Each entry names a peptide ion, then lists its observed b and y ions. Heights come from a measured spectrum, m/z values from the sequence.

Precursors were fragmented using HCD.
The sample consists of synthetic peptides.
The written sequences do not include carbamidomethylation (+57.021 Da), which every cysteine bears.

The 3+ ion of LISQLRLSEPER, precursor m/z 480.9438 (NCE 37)
175.119 210 y1
227.175 50 b2
401.214 210 y3
443.741 20 y7(2+)
500.283 30 y8(2+)
530.257 20 y4
564.312 40 y9(2+)
607.828 999 y10(2+)
617.289 70 y5
664.370 250 y11(2+)
730.373 70 y6

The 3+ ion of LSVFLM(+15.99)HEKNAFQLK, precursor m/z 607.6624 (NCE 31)
147.113 410 y1
201.123 619 b2
260.197 230 y2
300.192 30 b3
388.255 100 y3
447.260 60 b4
535.324 100 y4
557.804 190 y9(2+)
606.361 60 y5
631.322 240 y10(2+)
643.832 30 b11(2+)
687.864 480 y11(2+)
717.366 50 b12(2+)
720.404 300 y6
761.398 999 y12(2+)
781.395 70 b13(2+)
810.932 509 y13(2+)
848.499 100 y7
854.448 749 y14(2+)
973.481 70 b8
977.541 130 y8
1114.600 200 y9
1261.636 50 y10

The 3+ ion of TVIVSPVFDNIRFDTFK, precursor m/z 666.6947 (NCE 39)
147.113 240 y1
201.123 999 b2
294.181 140 y2
314.207 200 b3
395.229 150 y3
413.276 20 b4
510.256 30 y4
520.780 30 y8(2+)
578.293 10 y9(2+)
651.828 130 y10(2+)
657.324 40 y5
701.362 70 y11(2+)
749.888 190 y12(2+)
793.404 130 y13(2+)
813.425 50 y6
842.938 20 y14(2+)
926.509 30 y7
1040.552 150 y8
1155.579 150 y9
1302.648 310 y10
1401.716 90 y11
1498.769 80 y12
1585.801 50 y13

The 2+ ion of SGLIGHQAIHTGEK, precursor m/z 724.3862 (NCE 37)
145.061 70 b2
147.113 380 y1
258.145 999 b3
333.177 420 y3
434.225 739 y4
510.765 120 y9(2+)
565.309 60 b6
571.283 689 y5
595.817 110 y11(2+)
684.367 260 y6
693.368 260 b7
755.405 460 y7
764.405 340 b8
877.489 230 b9
883.463 230 y8
1020.522 210 y9
1077.544 619 y10

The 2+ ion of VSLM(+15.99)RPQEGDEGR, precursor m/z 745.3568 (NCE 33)
175.119 150 y1
187.108 60 b2
232.140 440 y2
361.183 999 y3
444.196 30 y8(2+)
522.247 60 y9(2+)
533.231 170 y5
595.765 40 y10(2+)
603.328 80 b5
662.274 30 y6
887.385 480 y8
957.482 60 b8
1129.531 260 b10
1258.573 80 b11
1315.595 30 b12

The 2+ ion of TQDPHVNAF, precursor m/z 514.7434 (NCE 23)
166.086 320 y1
230.114 779 b2
237.123 140 y2
345.140 350 b3
351.166 80 y3
396.685 80 b7(2+)
432.204 330 b8(2+)
450.235 30 y4
464.220 160 y8(2+)
579.252 70 b5
587.294 140 y5
678.321 110 b6
684.346 669 y6
792.363 140 b7
799.373 999 y7
863.401 310 b8
927.432 40 y8

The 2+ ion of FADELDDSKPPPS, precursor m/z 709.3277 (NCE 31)
106.050 41 y1
203.103 274 y2
219.113 150 b2
300.155 205 y3
334.140 260 b3
397.208 999 y4
463.182 110 b4
525.303 41 y5
612.335 82 y6
727.362 82 y7
842.389 233 y8
955.473 150 y9
1084.516 41 y10
1199.543 110 y11

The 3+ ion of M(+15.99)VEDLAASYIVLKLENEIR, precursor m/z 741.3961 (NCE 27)
175.119 60 y1
247.111 310 b2
288.203 50 y2
376.154 150 b3
451.259 70 y7(2+)
491.181 140 b4
604.265 70 b5
660.331 80 y5
738.925 110 y12(2+)
773.415 150 y6
774.443 300 y13(2+)
809.962 480 y14(2+)
866.504 170 y15(2+)
901.510 160 y7
924.017 420 y16(2+)
988.539 999 y17(2+)
1014.594 90 y8
1038.073 80 y18(2+)
1113.663 110 y9
1226.747 70 y10

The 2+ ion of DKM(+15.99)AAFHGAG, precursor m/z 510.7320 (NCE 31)
147.076 60 y2
204.098 140 y3
244.129 809 b2
341.157 659 y4
389.171 60 y8(2+)
391.165 160 b3
409.187 559 b7(2+)
437.697 889 b8(2+)
453.219 579 y9(2+)
462.202 100 b4
473.216 500 b9(2+)
488.225 290 y5
533.239 120 b5
559.262 330 y6
630.299 789 y7
680.307 280 b6
777.335 999 y8
817.366 150 b7

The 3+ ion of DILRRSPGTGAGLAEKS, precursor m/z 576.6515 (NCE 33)
106.050 10 y1
234.145 150 y2
363.187 20 y3
434.225 10 y4
591.323 120 b12(2+)
647.865 260 b13(2+)
683.383 500 b14(2+)
747.905 999 b15(2+)
811.952 20 b16(2+)

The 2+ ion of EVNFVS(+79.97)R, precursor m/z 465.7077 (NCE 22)
175.119 90 y1
229.118 440 b2
294.631 40 y4(2+)
342.117 539 y2
343.161 80 b3
351.652 350 y5(2+)
401.186 60 y6(2+)
441.186 390 y3
588.254 460 y4
702.297 999 y5

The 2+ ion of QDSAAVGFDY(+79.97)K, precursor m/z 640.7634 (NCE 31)
147.113 120 y1
244.093 150 b2
331.125 50 b3
390.142 430 y2
402.162 10 b4
473.199 20 b5
505.169 230 y3
652.238 160 y4
709.259 999 y5
808.328 430 y6
879.365 320 y7
950.402 120 y8
1037.434 220 y9
1152.461 70 y10